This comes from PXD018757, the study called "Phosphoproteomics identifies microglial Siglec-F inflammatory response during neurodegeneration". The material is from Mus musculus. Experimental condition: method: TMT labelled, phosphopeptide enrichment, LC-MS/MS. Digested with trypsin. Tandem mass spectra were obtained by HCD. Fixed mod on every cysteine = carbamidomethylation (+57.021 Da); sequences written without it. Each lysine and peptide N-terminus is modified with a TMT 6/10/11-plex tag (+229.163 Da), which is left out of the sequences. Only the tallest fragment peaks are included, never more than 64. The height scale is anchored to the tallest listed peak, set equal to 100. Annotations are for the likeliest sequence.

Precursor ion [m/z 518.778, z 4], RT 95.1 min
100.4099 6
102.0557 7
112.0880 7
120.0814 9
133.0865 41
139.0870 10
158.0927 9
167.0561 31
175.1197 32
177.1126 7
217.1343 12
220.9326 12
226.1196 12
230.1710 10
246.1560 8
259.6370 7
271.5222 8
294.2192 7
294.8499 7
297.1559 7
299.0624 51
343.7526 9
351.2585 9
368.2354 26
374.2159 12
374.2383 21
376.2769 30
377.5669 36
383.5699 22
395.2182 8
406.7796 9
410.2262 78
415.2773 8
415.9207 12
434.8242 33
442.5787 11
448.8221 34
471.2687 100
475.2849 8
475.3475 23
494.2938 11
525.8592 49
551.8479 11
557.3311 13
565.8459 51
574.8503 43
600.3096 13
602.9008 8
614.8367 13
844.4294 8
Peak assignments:
imm E	102.06
imm R-NH3	112.09
imm F	120.08
y1-NH3	158.09
y1	175.12
cleaved tag	230.17
y2	246.16
b1(2+)	294.22
internal-PQA	297.16
y3	374.22
b3-H3PO4(2+)	406.78
b6(3+)	410.23
b7(3+)	442.58
y4	471.27
b6-H3PO4(2+)	565.85
y5	600.31
b6(2+)	614.84
y7	844.43
Top candidate: KRS(ph)FGNPFEPQAR
Conf.: high, 99%
Alternatives: nothing close
Mods: phosphorylation on S3; Formula: C84[13C]8H145N24[15N]2O26P; Calculated monoisotopic mass: 2071.0770 Da; Intensity explained: 39%; Bond coverage: 8 of 12; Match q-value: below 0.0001; From protein: Calcium/calmodulin-dependent protein kinase kinase 1 (Camkk1, Q8VBY2); Position in protein: 456-468